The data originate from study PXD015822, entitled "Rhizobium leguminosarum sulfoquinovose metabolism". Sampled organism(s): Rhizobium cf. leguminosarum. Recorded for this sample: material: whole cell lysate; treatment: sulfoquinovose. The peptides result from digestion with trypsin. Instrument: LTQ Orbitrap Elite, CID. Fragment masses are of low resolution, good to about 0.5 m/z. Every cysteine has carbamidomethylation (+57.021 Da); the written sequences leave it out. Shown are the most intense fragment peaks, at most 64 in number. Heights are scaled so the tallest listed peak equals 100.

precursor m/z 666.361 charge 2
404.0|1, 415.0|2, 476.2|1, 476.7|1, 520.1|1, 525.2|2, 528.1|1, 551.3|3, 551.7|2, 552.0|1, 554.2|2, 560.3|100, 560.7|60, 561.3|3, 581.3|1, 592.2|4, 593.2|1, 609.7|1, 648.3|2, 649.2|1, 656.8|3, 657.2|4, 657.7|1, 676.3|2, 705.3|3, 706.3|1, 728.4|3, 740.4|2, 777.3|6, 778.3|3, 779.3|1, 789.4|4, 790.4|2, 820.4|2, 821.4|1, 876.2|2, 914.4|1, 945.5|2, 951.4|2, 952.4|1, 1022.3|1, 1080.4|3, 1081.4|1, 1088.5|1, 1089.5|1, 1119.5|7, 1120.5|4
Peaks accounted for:
- 592.2: y5
- 705.3: y6
- 820.4: y7
- 1119.5: y10
- 560.3: y10 2+
- 551.3: y10-H2O 2+
- 593.2: y5 iso1
- 706.3: y6 iso1
- 821.4: y7 iso1
- 1120.5: y10 iso1
Best match: IVPAMDLPNHPK
Confidence: confident, 99%
Other contenders: nothing close
Mods: none
Chemical formula: C60H98N16O16S
Calculated mass: 1330.7067 Da
Intensity explained: 50%
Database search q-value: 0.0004